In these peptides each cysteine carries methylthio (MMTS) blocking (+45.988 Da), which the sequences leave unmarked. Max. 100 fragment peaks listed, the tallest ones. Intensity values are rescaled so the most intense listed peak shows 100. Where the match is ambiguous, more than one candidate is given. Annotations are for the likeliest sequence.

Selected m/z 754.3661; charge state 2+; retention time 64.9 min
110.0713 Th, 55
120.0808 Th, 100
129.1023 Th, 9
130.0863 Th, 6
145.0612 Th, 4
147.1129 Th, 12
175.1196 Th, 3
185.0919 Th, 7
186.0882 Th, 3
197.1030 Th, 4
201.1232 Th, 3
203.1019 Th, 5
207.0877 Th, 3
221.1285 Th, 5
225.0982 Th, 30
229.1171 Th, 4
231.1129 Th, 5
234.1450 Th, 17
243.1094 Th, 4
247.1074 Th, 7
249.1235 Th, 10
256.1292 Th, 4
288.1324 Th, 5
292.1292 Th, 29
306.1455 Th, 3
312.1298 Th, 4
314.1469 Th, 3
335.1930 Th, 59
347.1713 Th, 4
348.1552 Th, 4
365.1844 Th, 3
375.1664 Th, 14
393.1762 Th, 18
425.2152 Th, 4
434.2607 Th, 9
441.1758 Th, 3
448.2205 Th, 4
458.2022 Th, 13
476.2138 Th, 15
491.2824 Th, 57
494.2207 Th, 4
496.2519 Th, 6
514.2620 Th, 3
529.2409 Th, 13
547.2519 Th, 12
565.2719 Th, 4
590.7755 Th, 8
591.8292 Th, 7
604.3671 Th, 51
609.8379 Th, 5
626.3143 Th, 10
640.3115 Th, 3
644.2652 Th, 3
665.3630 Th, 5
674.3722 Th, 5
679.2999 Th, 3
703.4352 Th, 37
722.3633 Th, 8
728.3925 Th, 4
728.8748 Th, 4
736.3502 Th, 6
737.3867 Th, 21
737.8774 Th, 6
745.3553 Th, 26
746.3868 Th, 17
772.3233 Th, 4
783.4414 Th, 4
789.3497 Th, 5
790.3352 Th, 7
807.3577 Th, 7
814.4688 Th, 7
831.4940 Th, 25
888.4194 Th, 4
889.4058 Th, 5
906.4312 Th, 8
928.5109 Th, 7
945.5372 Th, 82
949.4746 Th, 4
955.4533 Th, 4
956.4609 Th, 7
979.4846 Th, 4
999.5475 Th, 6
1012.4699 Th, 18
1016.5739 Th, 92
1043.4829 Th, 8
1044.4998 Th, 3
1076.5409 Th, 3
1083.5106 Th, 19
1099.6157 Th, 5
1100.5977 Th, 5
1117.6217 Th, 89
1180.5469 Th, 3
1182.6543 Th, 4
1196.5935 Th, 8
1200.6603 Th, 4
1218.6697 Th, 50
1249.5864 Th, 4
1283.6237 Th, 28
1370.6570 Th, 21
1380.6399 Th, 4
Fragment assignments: y1 at 175.1196, y7 at 955.4533, y8 at 1012.4699, y9 at 1083.5106, y10 at 1196.5935, y11 at 1283.6237, y12 at 1370.6570, b2 at 225.0982, b3 at 312.1298, b4 at 425.2152, b5 at 496.2519, b2-18 at 207.0877, a2 at 197.1030, parent-18(2+) at 745.3553, imm H at 110.0713
Rank 1: HSSLAGCQIINYR
Reliability: 99%
Mods: only the fixed ones; Molecular formula: C63H102N20O19S2; Mass error: +7.0 ppm; Matched intensity: 17%

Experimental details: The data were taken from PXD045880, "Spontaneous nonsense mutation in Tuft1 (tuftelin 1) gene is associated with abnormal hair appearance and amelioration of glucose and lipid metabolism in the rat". The biological material was derived from Rattus norvegicus. Experimental condition: strain: BXH6 recombinant inbred; material: liver; genotype: wild type. Proteolysis: trypsin. MS instrument: Orbitrap Exploris 480 | fragmentation: HCD.